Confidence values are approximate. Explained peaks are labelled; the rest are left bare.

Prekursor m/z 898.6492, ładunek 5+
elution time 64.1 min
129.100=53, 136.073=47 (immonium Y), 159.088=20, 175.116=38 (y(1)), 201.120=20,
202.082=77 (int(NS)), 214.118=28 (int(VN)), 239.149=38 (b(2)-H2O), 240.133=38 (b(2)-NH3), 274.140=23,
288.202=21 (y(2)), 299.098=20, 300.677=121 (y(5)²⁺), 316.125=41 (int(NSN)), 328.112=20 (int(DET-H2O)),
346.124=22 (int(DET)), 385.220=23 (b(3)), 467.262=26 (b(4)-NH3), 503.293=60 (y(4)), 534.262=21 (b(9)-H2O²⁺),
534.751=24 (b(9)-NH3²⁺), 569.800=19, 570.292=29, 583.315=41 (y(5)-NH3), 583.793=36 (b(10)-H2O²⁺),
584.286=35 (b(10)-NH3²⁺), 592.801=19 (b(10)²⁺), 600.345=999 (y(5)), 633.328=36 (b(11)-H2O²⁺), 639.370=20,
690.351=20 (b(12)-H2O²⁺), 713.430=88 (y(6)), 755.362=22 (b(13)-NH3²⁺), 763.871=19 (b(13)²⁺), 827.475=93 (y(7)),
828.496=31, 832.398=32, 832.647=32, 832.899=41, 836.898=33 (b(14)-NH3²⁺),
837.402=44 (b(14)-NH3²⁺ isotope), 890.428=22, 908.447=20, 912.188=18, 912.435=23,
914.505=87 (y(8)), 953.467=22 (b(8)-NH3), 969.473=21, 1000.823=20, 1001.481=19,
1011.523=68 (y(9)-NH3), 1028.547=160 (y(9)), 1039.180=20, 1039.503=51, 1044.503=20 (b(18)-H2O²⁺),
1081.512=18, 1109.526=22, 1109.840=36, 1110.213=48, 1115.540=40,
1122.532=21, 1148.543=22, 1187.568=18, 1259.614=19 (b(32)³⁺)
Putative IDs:
* QKQVKDNEN[Deamidated]VVNEYSSELEKHQLYIDETVNSNIPTNLR: 40%
* QKQVKDN[Deamidated]ENVVNEYSSELEKHQLYIDETVNSNIPTNLR: 30%
* QKQVKDNENVVN[Deamidated]EYSSELEKHQLYIDETVNSNIPTNLR: 10%
* none of these: 20%
These differ only in where the modification sits.
Neutral mass: 4488.210 Da

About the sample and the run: Sampled organism(s): Homo sapiens. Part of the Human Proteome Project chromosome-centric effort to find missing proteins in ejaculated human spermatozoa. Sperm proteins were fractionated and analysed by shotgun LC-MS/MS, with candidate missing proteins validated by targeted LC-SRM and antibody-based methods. Recorded for this sample: material: ejaculated spermatozoa. The protease here was trypsin. Fragmentation | HCD.